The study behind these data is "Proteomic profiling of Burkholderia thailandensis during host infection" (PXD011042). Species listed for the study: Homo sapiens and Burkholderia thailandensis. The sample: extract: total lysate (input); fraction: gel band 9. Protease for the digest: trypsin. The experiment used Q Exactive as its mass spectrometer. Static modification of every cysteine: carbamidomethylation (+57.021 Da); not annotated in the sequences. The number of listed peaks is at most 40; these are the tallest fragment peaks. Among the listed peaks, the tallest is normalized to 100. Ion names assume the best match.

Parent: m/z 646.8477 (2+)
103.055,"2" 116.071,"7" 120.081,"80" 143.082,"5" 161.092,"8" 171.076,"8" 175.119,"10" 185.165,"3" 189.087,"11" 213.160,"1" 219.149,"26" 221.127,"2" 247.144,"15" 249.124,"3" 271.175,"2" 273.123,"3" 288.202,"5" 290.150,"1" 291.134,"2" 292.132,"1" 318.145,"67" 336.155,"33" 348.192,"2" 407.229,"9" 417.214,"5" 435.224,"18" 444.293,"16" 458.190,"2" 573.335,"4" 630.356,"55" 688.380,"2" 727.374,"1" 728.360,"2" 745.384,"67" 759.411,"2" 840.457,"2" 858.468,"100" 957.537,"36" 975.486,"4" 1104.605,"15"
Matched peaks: 175.119 y1 +R, 288.202 y2 +L, 444.293 y4 +GV, 573.335 y5 +E, 630.356 y6 +G, 745.384 y7 +D, 858.468 y8 +I, 957.537 y9 +V, 1104.605 y10 +F, 189.087 b2 +ST, 336.155 b3 +F, 435.224 b4 +V, 271.175 y2-NH3, 727.374 y7-H2O, 728.360 y7-NH3, 840.457 y8-H2O, 171.076 b2-H2O, 318.145 b3-H2O, 417.214 b4-H2O, 161.092 a2, 407.229 a4, 185.165 int(VI-CO), 213.160 int(VI), 219.149 int(FV-CO), 221.127 int(TF-CO), 247.144 int(FV), 249.124 int(TF), 348.192 int(TFV), 120.081 immonium F
Top candidate: STFVIDGEGVLR (very high)
Modifications: none | Formula: C57H93N15O19 | Calculated monoisotopic mass: 1291.6772 Da | Precursor error: +2.8 ppm | Intensity explained: 95% | Bonds covered: 9 of 11 | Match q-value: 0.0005 | Residues the ladder does not order: S1-T2, G9-V10